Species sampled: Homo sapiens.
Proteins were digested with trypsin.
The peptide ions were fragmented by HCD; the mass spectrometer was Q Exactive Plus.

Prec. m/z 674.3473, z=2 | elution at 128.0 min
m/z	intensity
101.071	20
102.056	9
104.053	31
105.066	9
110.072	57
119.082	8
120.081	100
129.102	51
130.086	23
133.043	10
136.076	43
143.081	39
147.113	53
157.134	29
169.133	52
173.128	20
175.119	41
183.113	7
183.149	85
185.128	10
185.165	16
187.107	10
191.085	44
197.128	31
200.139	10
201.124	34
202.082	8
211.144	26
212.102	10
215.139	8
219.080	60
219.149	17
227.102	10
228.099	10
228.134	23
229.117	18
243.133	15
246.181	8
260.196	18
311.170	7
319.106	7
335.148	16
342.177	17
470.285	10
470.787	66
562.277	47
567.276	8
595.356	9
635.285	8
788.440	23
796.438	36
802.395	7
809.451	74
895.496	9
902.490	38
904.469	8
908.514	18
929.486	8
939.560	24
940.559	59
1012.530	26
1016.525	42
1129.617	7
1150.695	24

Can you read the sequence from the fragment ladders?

The precursor sits at m/z 674.3473 with charge 2+, so the neutral mass is 1346.680 Da.

In the y series, reading runs from the C-terminus and begins at water plus a proton (19.018):
y1 175.119: +156.101 = R
y2 335.148: +160.029 = C(+57.02)
y4 562.277: +227.129 = perhaps A + R, or L/I + N, or Q + V (order unknown)
y6 788.440: +226.163 = tentatively L/I + L/I
y7 902.490: +114.050 = N
y8 1016.525: +114.035 = N
y9 1129.617: +113.092 = L/I
End of the y ladder to MH+: 218.07 = perhaps A + M(+15.99), or M + S (order unknown)

Putting the steps together: <gap 218.07>LNN<gap 226.163><gap 227.129>C[Carbamidomethyl]R. This is not a full sequence. L = Leu or Ile.

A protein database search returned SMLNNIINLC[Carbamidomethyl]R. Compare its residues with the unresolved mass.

218.07: SM, 218.073 by calculation
226.163: II, 226.168 by calculation
227.129: NL, 227.127 by calculation
Peptide mass: 1346.680 Da (calculated).

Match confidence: 99%
Assignments:
| m/z | ion |
|---|---|
| 104.053 | imm(M) |
| 133.043 | imm(C(cam)) |
| 175.119 | y(1) |
| 191.085 | a(2) |
| 219.080 | b(2) |
| 335.148 | y(2) |
| 342.177 | internal LNN |
| 562.277 | y(4) |
| 788.440 | y(6) |
| 902.490 | y(7) |
| 1016.525 | y(8) |
| 1129.617 | y(9) |